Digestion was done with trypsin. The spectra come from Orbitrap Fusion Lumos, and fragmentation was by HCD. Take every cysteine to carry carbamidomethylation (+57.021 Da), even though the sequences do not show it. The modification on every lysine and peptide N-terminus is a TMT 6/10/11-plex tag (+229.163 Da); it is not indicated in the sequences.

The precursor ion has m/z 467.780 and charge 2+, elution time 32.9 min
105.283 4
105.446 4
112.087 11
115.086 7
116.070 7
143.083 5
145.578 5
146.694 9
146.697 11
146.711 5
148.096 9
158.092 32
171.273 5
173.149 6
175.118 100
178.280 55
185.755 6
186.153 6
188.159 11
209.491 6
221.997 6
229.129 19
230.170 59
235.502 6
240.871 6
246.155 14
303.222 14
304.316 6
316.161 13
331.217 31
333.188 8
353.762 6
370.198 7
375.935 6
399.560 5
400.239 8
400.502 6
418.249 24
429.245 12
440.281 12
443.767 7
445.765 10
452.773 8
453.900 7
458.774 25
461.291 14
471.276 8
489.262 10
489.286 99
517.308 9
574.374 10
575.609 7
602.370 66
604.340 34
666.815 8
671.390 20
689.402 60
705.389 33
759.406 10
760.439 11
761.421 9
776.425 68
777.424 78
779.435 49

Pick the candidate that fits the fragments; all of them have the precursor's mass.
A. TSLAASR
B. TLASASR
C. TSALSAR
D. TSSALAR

Option: C; peptide: TSALSAR. The matched b and y ions number 8 for A, 6 for B, 11 for C and 8 for D.

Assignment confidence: firm
Fragment matches: 175.118 y1 | 246.155 y2 | 333.188 y3 | 517.308 y5 | 604.340 y6 | 331.217 b1 | 418.249 b2 | 489.286 b3 | 602.370 b4 | 689.402 b5 | 760.439 b6 | 158.092 y1-NH3 | 229.129 y2-NH3 | 316.161 y3-NH3 | 429.245 y4-NH3 | 400.239 b2-H2O | 471.276 b3-H2O | 671.390 b5-H2O | 303.222 a1 | 461.291 a3 | 574.374 a4 | 458.774 precursor-H2O++ | 112.087 imm(R-NH3) | 230.170 tag ion